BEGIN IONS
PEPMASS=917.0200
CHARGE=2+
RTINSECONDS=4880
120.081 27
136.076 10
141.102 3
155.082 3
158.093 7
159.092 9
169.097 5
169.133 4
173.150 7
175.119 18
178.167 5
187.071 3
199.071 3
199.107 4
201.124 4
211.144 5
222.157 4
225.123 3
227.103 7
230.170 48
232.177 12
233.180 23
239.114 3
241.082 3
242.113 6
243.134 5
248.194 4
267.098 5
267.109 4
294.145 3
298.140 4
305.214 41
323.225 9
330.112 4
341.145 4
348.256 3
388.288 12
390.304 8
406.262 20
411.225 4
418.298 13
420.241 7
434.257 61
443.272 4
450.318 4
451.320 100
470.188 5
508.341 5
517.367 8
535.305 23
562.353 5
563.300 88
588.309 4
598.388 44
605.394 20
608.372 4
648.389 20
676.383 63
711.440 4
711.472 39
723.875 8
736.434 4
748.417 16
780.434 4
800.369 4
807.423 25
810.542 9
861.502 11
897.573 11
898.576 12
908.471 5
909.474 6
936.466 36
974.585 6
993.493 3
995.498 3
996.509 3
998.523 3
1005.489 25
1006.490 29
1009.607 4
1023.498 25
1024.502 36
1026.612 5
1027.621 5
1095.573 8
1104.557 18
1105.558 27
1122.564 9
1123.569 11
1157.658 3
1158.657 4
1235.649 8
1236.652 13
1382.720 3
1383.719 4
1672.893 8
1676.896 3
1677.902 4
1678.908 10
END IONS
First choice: (tmtpro)-EEIMESVLFK(tmtpro)
How sure: confident, 99%
Calculated mass: 1832.0251 Da
Mass error: +0.2 ppm
Explained intensity: 60%
Backbone bonds with an ion: 9 of 9
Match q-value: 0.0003
Protein: Ataxin 2 (Atxn2, A0A8I5ZRB2)
Taxon: Rattus norvegicus
Order taken from the database: none
Peak labels:
- 120.08: immonium F
- 225.12: int. EI-H2O
- 243.13: int. EI
- 305.21: cleaved tag
- 406.26: a1
- 434.26: b1
- 451.32: y1
- 535.31: a2
- 563.30: b2
- 598.39: y2
- 648.39: a3
- 676.38: b3
- 711.47: y3
- 807.42: b4
- 810.54: y4
- 897.57: y5
- 898.58: y5 13C
- 908.47: a5
- 936.47: b5
- 995.50: a6
- 996.51: a6 13C
- 1005.49: b6-H2O
- 1006.49: b6-H2O 13C
- 1023.50: b6
- 1026.61: y6
- 1027.62: y6 13C
- 1104.56: b7-H2O
- 1122.56: b7
- 1123.57: b7 13C
- 1157.66: y7
- 1158.66: y7 13C
- 1235.65: b8
- 1382.72: b9
- 1383.72: b9 13C

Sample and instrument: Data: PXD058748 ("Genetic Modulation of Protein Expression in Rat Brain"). The sample analysed here came from Rattus norvegicus. Experimental condition: material: whole brain. Cleaved with trypsin. Spectra from Orbitrap Fusion, fragmentation method HCD.